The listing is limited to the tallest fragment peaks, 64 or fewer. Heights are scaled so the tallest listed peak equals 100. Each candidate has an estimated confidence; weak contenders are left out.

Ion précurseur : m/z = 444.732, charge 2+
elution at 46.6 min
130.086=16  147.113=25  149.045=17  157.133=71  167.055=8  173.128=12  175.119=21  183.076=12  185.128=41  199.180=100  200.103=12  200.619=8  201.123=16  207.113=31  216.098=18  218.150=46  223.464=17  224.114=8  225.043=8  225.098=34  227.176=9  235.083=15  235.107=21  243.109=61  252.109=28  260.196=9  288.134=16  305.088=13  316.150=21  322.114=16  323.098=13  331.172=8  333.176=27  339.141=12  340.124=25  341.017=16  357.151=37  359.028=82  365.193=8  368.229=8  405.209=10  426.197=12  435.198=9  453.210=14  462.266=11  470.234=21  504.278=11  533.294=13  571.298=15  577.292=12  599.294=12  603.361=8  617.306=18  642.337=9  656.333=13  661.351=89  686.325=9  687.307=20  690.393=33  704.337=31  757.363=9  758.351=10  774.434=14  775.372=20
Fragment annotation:
y2 +HS 243.11
y3 +N 357.15
y4 +I 470.23
y5 +F 617.31
y6 +S 704.34
y7 +A 775.37
b2 +IA 185.13
y2-18 225.10
y3-18 339.14
y3-17 340.12
y4-17 453.21
y5-18 599.29
y6-18 686.33
y6-17 687.31
y7-18 757.36
y7-17 758.35
a2 157.13
int(INH) 365.19
Match: IASFINHS
Match confidence: 0.99
Calculated mass: 887.4501 Da; Bonds covered: 6 of 7; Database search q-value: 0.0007; Source protein: Gibberellin receptor GID1L3 (KK1_020577, A0A151UAJ0); Position in protein: 309-316; Protein's organism: Cajanus cajan; Neutral mass: 887.449 Da; Residues whose order the peaks leave open: H7-S8

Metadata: The analysed material came from Cajanus cajan. Conditions of this sample: material: leaf. Digestion of the proteins employed trypsin. Instrument used: Q Exactive HF.